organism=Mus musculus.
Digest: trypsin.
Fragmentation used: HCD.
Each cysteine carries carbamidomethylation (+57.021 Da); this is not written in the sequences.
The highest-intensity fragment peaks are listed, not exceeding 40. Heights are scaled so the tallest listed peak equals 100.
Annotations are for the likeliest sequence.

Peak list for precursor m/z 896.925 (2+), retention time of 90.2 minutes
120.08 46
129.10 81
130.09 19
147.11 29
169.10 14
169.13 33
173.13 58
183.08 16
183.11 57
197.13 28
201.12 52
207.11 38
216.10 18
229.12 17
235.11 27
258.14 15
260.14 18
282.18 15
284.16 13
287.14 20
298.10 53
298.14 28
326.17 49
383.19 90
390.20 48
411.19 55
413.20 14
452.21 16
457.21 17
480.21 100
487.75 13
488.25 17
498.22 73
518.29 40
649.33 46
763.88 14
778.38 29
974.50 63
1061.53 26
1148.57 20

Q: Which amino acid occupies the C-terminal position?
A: K, that is, lysine.

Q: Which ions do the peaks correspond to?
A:
- 147.11: y1
- 390.20: y3
- 518.29: y4
- 649.33: y5
- 778.38: y6
- 974.50: y8
- 487.75: y8²⁺
- 1061.53: y9
- 1148.57: y10
- 183.08: b2
- 298.10: b3
- 411.19: b4
- 498.22: b5
- 129.10: y1-H2O
- 130.09: y1-NH3
- 258.14: y2-H2O
- 480.21: b5-H2O
- 383.19: a4
- 169.13: internal-PV-CO
- 173.13: internal-LS-CO
- 183.11: internal-LS-H2O
- 197.13: internal-PV
- 201.12: internal-LS
- 207.11: internal-SF-CO
- 229.12: internal-DL
- 235.11: internal-SF
- 260.14: internal-MK
- 284.16: internal-SPV
- 326.17: internal-PVE
- 413.20: internal-SPVE
- 457.21: internal-PVEM
- 488.25: internal-VEMK
- 120.08: F immonium

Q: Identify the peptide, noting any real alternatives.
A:
1. (pyro)-QADLSFSSPVEMKNEK (almost certain)

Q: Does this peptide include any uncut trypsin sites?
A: missed=1; after K13.

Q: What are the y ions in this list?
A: y1, y3, y4, y5, y6, y8, y9 and y10.